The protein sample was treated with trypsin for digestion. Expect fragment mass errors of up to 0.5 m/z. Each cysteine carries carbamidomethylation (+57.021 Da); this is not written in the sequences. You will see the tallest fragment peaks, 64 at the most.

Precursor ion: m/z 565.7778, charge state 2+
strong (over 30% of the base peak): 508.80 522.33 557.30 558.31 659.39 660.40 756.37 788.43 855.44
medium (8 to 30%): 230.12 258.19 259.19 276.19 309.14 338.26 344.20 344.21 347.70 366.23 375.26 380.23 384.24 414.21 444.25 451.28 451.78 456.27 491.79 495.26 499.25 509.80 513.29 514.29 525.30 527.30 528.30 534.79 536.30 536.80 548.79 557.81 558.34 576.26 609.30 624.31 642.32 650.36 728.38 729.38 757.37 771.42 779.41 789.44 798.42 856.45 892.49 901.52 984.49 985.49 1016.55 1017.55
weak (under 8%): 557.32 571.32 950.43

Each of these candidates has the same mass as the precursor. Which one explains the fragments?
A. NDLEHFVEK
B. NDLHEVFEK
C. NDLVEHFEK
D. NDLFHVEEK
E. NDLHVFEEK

Choice A, NDLEHFVEK. Count the b and y ions that match: 14 for A, 11 for B, 10 for C, 9 for D and 9 for E.

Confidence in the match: 99%
Interpreted peaks: b2 = 230.12; y2-H2O = 258.19; y2-NH3 = 259.19; y2 = 276.19; y3 = 375.26; y7++ = 451.28; y8++ = 508.80; y4 = 522.33; b5 = 609.30; y5-NH3 = 642.32; y5 = 659.39; y5 isotope = 660.40; b6 = 756.37; b6 isotope = 757.37; y6-NH3 = 771.42; y6 = 788.43; y6 isotope = 789.44; b7 = 855.44; b7 isotope = 856.45; y7 = 901.52; b8 = 984.49; b8 isotope = 985.49; y8 = 1016.55